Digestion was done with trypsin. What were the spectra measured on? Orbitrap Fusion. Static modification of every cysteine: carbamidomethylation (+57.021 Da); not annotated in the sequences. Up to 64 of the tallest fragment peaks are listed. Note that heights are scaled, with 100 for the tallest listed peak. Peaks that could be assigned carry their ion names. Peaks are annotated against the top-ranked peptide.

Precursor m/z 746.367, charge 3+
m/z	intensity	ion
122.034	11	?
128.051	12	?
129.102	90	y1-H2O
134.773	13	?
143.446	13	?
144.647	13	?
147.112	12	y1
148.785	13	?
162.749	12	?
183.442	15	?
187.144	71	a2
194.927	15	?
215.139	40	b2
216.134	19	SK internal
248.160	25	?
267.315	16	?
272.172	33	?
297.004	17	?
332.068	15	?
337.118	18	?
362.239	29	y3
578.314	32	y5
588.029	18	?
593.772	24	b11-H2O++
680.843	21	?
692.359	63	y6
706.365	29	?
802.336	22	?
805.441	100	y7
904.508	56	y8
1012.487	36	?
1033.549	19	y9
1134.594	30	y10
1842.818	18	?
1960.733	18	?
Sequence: TLKNQSNDDSTEVLNTDSKK (prob. 90%)
Molecular formula: C90H153N27O39; Calculated mass: 2236.0819 Da; Share of listed intensity explained: 59%; Bonds covered: 9 of 19; Neutral mass: 2236.079 Da